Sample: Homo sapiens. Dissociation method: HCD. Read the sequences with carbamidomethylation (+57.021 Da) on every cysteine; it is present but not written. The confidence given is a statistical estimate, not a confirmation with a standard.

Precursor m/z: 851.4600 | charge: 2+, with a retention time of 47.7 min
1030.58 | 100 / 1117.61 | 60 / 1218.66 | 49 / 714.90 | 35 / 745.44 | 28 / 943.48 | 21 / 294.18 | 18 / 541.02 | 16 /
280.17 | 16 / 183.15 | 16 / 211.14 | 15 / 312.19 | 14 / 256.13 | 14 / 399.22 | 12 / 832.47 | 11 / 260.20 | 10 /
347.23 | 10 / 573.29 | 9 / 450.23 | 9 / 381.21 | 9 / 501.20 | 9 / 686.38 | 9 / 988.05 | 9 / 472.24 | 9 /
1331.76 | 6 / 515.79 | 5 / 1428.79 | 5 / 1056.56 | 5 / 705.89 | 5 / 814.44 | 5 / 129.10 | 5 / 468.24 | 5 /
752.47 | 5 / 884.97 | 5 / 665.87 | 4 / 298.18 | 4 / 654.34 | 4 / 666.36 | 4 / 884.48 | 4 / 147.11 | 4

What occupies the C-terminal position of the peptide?
K = lysine.

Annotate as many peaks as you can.
147.11 y1, 260.20 y2, 347.23 y3, 745.44 y7, 832.47 y8, 1030.58 y10, 515.79 y10(2+), 1117.61 y11, 1218.66 y12, 1428.79 y14, 714.90 y14(2+), 129.10 y1-18, 705.89 y14-18(2+), 256.13 b3-18, 654.34 b7-18, 183.15 int. PL-28, 211.14 int. PL, 280.17 int. SPL-18, 294.18 int. PLT-18, 298.18 int. SPL, 312.19 int. PLT, 399.22 int. SPLT

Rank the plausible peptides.
VSSPLTSPTSPSTLSLK [90%]